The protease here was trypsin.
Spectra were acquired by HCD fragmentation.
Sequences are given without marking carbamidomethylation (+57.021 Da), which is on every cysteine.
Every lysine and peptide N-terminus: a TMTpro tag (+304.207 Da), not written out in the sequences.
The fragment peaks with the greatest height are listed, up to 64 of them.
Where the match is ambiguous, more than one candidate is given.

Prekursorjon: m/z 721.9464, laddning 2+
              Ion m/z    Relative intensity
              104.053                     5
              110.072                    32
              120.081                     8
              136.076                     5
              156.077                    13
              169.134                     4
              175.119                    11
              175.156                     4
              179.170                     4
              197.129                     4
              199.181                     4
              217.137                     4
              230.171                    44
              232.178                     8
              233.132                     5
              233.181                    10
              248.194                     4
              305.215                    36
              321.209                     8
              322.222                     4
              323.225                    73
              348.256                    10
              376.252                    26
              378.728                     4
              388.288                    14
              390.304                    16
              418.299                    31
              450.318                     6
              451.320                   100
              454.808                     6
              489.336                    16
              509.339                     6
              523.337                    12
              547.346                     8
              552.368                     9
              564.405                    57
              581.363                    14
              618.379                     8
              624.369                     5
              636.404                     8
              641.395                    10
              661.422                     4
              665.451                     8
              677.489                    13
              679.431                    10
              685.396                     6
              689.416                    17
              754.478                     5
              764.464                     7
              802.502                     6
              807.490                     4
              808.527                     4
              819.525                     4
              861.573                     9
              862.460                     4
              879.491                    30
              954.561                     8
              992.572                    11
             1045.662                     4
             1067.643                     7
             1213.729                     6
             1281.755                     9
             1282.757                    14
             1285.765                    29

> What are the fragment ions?
451.320 y1, 564.405 y2, 679.431 y3, 807.490 y4, 954.561 y5, 1067.643 y6, 376.252 b1, 489.336 b2, 636.404 b3, 764.464 b4, 879.491 b5, 992.572 b6, 661.422 y3-H2O, 862.460 b5-NH3, 348.256 a1, 120.081 imm F, 305.215 cleaved tag

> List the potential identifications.
ALFQDIK (confidence 99%)

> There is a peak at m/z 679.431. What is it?
Identity of m/z 679.431: y3 - the last 3 residues (DIK), charge 1+.

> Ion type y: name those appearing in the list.
y1, y2, y3, y4, y5 and y6.

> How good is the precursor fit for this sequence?
Theory gives m/z 721.9468; the error is then -0.5 ppm.

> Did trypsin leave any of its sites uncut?
No site was missed.